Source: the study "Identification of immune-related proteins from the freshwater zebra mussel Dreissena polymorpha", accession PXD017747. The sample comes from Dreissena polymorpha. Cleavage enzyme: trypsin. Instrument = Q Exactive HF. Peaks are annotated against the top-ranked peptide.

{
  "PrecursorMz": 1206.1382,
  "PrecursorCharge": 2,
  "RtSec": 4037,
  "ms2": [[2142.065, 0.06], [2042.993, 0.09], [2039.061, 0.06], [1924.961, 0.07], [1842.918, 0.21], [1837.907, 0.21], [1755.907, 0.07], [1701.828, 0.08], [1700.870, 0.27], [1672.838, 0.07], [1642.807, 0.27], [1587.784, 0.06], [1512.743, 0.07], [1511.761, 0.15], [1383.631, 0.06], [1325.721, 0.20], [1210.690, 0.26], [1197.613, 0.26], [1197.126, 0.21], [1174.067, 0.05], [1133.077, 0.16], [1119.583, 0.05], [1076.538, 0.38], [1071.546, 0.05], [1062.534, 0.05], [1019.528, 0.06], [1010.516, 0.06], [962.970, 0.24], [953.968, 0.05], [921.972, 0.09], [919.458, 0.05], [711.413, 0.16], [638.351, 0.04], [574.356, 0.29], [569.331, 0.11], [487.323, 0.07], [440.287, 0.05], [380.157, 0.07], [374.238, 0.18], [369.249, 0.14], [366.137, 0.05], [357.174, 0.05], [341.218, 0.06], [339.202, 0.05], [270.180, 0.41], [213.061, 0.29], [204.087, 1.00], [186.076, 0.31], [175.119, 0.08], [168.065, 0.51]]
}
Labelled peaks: 374.24 y3 +NIK, 487.32 y4 +L, 574.36 y5 +S, 711.41 y6 +H, 1210.69 y10, 1325.72 y11 +D, 1511.76 y13 +AD, 1642.81 y14 +M, 1755.91 y15 +I, 1842.92 y16 +S, 921.97 y16 2+, 2042.99 y18 +AE, 2142.07 y19 +V, 1071.55 y19 2+, 270.18 b3 +GVI, 369.25 b4 +V, 440.29 b5 +A, 569.33 b6 +E, 1587.78 b15, 1700.87 b16 +L, 1837.91 b17 +H, 919.46 b17 2+, 1924.96 b18 +S, 962.97 b18 2+, 1019.53 b19 2+ +L, 1076.54 b20 2+ +N, 1133.08 b21 2+ +I, 1062.53 y19-H2O 2+, 1119.58 y20-NH3 2+, 638.35 b7-H2O, 953.97 b18-H2O 2+, 1010.52 b19-H2O 2+, 1197.13 parent-H2O 2+, 1197.61 parent-NH3 2+, 341.22 internal LNI
Putative peptide: GVIVAESIMADDRETLHSLNIK
Confidence: very high, 99%
Molecular formula: C103H175N29O35S
Monoisotopic mass: 2410.2526 Da
Error: +3.8 ppm
Explained intensity: 65%
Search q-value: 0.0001
Source protein: Vitellogenin domain-containing protein (DPMN_192633, A0A9D4BFA6)
Position in protein: 138-159
Taxon: Dreissena polymorpha
Observed mass: 2410.262 Da